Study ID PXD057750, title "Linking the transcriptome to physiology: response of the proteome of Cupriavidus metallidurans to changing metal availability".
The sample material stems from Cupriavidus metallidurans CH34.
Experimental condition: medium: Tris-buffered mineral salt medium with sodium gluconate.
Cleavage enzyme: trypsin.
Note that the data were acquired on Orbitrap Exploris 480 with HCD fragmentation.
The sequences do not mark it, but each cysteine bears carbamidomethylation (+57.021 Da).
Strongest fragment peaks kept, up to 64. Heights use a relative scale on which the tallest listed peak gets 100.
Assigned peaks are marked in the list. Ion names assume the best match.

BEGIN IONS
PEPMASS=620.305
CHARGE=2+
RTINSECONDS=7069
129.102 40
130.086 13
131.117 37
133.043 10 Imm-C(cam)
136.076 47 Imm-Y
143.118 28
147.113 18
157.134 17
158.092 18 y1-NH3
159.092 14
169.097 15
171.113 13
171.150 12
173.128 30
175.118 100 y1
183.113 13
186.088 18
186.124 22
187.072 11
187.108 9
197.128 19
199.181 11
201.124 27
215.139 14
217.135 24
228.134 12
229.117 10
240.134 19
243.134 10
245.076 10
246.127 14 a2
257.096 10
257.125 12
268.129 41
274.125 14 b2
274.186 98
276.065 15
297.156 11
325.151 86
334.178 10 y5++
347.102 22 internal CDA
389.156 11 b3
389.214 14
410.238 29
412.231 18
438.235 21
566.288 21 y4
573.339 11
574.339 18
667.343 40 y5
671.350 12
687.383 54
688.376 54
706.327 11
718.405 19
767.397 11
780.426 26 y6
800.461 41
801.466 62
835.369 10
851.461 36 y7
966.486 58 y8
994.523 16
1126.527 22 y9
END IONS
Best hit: LCDALTYVER
Match probability: 0.99
Calculated mass: 1238.5965 Da; Share of listed intensity explained: 28%; Cleavages seen: 7 of 9; Residues the ladder does not order: Y7-E9